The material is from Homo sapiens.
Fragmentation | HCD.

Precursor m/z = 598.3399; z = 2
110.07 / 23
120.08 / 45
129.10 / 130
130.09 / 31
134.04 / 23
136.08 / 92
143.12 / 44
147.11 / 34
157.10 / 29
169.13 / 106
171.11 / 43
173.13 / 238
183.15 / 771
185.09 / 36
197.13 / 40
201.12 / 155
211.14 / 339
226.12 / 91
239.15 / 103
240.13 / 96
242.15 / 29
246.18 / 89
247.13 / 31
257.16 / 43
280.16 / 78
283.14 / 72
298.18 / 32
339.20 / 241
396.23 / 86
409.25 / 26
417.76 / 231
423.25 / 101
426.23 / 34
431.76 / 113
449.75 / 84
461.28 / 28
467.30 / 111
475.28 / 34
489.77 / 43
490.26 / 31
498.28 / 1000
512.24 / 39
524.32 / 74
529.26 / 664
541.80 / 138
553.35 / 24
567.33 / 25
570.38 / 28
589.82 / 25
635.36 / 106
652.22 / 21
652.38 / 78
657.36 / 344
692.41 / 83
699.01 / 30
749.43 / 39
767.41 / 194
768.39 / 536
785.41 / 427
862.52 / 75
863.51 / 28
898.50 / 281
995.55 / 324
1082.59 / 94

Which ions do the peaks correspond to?
y1 = 134.04, y2 = 247.13, y5 = 529.26, y6 = 657.36, y7 = 785.41, y8 = 898.50, y8(2+) = 449.75, y9 = 995.55, y9(2+) = 498.28, y10 = 1082.59, y10(2+) = 541.80, b2 = 201.12, b3 = 298.18, b9(2+) = 475.28, y5-NH3 = 512.24, y7-H2O = 767.41, y7-NH3 = 768.39, y9-NH3(2+) = 489.77, b3-H2O = 280.16, a2 = 173.13, precursor-NH3(2+) = 589.82, internal GL-CO = 143.12, internal SP-CO = 157.10, internal GL = 171.11, internal PI-CO = 183.15, internal SP = 185.09, internal PI = 211.14, internal PQ = 226.12, internal IQ = 242.15, internal QK = 257.16, internal PQG = 283.14, internal PIQ = 339.20, internal PQGL = 396.23, internal SPIQ = 426.23, internal PIQK = 467.30, internal PIQKPQ = 692.41

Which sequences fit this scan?
ISPIQKPQGLD - very high, 99%

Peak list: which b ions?
b2, b3 and b9.